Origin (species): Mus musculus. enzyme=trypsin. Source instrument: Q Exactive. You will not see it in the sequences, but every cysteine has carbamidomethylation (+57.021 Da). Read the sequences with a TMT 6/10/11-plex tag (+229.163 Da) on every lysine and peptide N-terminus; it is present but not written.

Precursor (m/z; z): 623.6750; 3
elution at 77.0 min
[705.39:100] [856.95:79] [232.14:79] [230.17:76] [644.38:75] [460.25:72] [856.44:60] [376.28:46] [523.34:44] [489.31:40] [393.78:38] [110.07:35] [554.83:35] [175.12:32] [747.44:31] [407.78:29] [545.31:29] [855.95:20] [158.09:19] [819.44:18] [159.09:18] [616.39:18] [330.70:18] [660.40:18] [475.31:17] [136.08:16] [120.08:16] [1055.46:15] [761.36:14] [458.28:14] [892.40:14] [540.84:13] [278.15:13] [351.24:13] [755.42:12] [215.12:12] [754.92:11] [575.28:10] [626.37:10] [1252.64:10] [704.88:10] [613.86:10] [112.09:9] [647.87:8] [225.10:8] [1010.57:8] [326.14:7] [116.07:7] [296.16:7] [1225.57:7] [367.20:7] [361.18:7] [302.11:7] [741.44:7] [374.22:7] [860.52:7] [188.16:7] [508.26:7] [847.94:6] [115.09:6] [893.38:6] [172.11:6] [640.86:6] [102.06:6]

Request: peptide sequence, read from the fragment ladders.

Taking the precursor at m/z 623.6750 with its charge of 3+, we get a neutral mass of 1868.003 Da.

y series from the C-terminal end, starting value H2O + H+ (19.018):
y1 175.12: +156.10 = R
y2 232.14: +57.02 = G
y3 361.18: +129.04 = E
y4 460.25: +99.07 = V
y5 575.28: +115.03 = D
y6 761.36: +186.08 = W
y7 892.40: +131.04 = M
y8 1055.46: +163.06 = Y
y10 1225.57: +170.11 = a gap that may be A + V, or G + L/I (this step gives no order)
Going from the last y ion to the whole peptide (MH+): 643.44 = a gap that may be G + K(+229.16), after taking off the terminal +229.16 (this step gives no order)

What the steps support is {643.44}{170.11}YMWDVEGR; they leave the rest open.

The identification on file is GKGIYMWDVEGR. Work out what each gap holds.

- [+229.1629]-GK[+229.1629]: calculated 643.442, observed 643.44
- GI: calculated 170.106, observed 170.11
Whole peptide: calculated 1868.002 Da, measured 1868.003.

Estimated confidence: firm, 99%
Fragment matches: immonium E 102.06 | immonium R-NH3 112.09 | immonium Y 136.08 | y1-NH3 158.09 | immonium W 159.09 | y1 175.12 | y2-NH3 215.12 | intact tag 230.17 | y2 232.14 | WD internal 302.11 | b3²⁺ 351.24 | y3 361.18 | b4²⁺ 407.78 | y4 460.25 | b5²⁺ 489.31 | b6²⁺ 554.83 | y5 575.28 | b7²⁺ 647.87 | b8²⁺ 705.39 | b9²⁺ 754.92 | b9²⁺ 13C 755.42 | y6 761.36 | b10²⁺ 819.44 | y7 892.40 | y8 1055.46 | y10 1225.57